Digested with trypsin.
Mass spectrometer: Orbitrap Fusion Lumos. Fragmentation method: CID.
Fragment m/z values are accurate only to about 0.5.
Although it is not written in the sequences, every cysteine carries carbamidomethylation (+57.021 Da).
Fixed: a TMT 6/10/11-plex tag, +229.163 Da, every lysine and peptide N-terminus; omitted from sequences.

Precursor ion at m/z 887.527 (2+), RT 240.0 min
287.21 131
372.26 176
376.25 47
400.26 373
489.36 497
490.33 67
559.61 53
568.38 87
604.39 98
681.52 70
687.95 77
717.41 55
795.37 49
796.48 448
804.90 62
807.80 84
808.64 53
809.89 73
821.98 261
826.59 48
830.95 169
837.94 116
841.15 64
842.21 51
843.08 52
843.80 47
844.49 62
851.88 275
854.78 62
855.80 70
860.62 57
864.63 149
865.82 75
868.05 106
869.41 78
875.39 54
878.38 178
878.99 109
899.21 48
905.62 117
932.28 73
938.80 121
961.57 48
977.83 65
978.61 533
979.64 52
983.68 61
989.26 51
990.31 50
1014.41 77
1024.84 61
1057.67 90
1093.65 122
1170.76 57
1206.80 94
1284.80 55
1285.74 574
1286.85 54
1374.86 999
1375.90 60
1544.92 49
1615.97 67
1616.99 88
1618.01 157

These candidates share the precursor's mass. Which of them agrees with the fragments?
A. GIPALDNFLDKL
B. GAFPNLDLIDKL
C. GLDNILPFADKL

A
Matched b and y ions by option: 18 for A, 9 for B and 10 for C.

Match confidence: near certain, 99%
Ion assignments:
489.36 → y2 +KL
604.39 → y3 +D
717.41 → y4 +L
864.63 → y5 +F
978.61 → y6 +N
1093.65 → y7 +D
1206.80 → y8 +L
1374.86 → y10 +PA
687.95 → y10++
287.21 → b1 +G
400.26 → b2 +I
568.38 → b4 +PA
681.52 → b5 +L
796.48 → b6 +D
1057.67 → b8 +NF
1170.76 → b9 +L
1285.74 → b10 +D
821.98 → b11++ +K
961.57 → y6-NH3
372.26 → a2
878.38 → p-H2O++
490.33 → y2 iso1
865.82 → y5 iso1
979.64 → y6 iso1
1286.85 → b10 iso1
1375.90 → y10 iso1